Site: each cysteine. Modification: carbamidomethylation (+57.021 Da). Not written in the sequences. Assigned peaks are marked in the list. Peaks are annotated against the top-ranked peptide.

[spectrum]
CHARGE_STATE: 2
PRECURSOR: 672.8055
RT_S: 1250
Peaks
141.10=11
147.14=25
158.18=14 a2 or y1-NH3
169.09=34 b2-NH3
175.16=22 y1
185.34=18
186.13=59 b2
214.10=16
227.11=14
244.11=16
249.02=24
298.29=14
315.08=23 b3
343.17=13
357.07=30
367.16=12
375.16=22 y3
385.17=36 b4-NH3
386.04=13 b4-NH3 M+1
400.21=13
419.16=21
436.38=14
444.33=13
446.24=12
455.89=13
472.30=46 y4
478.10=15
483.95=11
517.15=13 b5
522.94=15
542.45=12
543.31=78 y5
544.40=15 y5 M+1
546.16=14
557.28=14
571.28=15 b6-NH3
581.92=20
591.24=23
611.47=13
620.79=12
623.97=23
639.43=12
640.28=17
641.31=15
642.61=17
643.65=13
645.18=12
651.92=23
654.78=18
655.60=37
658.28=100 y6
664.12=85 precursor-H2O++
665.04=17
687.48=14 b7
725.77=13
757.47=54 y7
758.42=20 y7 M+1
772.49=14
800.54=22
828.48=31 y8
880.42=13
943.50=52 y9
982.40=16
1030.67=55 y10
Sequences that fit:
  ANESN[+0.9840]AVDAPAER - very high, 98%
PTMs: deamidation on N5
Calculated mass: 1343.5953 Da
Error: +0.8 ppm
Matched intensity: 53%
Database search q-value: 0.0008
Taxon: Methylorubrum extorquens
Observed mass: 1343.596 Da
Stretches of unproven order: A1-N2, A11-E12

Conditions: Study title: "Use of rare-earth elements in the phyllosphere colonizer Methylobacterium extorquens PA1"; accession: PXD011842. The biological source of the sample is Methylorubrum extorquens PA1. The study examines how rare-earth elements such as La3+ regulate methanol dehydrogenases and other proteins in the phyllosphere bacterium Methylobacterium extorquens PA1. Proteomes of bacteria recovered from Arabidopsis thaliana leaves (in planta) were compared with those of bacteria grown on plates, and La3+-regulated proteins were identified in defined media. Recorded for this sample: strain: PA1; material: bacterial cells. Proteins were subjected to digestion with trypsin. Instrument used: Orbitrap Fusion. Fragmentation used: HCD. Expect fragment mass errors of up to 0.5 m/z.